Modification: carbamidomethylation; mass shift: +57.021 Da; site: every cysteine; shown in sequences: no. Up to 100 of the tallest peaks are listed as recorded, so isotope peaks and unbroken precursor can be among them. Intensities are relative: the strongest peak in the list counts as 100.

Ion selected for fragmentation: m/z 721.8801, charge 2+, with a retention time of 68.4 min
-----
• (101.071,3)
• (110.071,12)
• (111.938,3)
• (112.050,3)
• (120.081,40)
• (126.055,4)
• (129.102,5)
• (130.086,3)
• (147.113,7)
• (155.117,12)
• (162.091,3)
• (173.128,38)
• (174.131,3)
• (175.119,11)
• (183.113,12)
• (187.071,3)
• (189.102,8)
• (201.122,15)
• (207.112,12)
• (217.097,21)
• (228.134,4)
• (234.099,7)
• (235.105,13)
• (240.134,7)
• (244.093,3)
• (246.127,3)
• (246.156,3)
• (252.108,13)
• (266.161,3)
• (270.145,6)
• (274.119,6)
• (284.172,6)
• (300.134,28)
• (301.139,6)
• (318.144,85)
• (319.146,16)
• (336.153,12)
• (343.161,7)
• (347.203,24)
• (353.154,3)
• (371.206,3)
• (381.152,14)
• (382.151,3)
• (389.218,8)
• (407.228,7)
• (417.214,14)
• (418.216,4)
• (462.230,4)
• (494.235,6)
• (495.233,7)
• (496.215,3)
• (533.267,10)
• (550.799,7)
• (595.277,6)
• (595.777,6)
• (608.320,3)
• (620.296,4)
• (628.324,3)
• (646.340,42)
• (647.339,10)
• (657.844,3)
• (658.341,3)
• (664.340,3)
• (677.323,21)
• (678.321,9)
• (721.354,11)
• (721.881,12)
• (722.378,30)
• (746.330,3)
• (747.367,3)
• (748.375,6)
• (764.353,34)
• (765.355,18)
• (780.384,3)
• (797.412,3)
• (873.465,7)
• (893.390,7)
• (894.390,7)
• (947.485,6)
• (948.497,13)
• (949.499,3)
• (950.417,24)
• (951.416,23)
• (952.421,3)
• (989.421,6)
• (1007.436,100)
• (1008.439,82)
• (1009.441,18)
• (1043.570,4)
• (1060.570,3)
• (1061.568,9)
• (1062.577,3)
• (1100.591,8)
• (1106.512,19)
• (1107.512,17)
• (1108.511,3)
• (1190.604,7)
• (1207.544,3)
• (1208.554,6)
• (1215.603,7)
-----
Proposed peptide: GAVDGGLNIPHQHK, very likely
Formula: C62H99N21O19; Monoisotopic mass: 1441.7426 Da; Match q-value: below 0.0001; Residues whose order the peaks leave open: G1-A2, G6-L7, N8-I9, P10-Q12
Fragment ions:
646.340  y5+
721.881  precursor++
110.071  imm(H)
647.339  y5+ 13C
1100.591  y10+
147.113  y1+
343.161  b4+
550.799  y10++
873.465  y7+
284.172  y2+
129.102  y1-H2O+
228.134  b3+
1043.570  y9+
797.412  b9+
101.071  a2+
657.844  y12++
608.320  y11++
658.341  y12++ 13C
130.086  y1-NH3+
266.161  y2-H2O+
780.384  b9-NH3+
Probably co-isolated: FSTVGGESGSADTAR (2+), giving y1+ 175.119, b2+ 235.105, y2+ 246.156, b3+ 336.153, y3+ 347.203, y4+ 462.230, y5+ 533.267, y6+ 620.296, y7+ 677.323, y8+ 764.353, y9+ 893.390, y10+ 950.417, y11+ 1007.436, y13+ 1207.544

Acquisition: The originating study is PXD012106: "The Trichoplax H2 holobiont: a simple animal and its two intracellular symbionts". Species: Trichoplax sp. H2. The sample: material: whole animals. Protease used: trypsin. MS2 spectra: HCD, acquired on Q Exactive.